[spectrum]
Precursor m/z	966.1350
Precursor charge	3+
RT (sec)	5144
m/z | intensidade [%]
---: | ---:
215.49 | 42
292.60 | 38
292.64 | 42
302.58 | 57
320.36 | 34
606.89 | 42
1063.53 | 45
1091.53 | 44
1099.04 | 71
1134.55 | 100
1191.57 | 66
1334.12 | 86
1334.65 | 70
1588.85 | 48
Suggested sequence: TQGDLNAAADILC[Carbamidomethyl]ELQVETFGSMTRR (uncertain)
Neutral mass: 2895.383 Da
Annotated peaks:
1063.53 → y18++
1099.04 → y19++
1134.55 → y20++
1191.57 → y21++
1334.12 → y24++

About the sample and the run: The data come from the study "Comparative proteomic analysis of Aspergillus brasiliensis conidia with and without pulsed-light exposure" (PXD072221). The origin of the sample is Aspergillus brasiliensis CBS 101740. Sample conditions: strain: CBS 101740; material: conidia; treatment: pulsed light; dose: 1.24 J/cm2. Digested with trypsin. The instrument in this experiment was Q Exactive HF.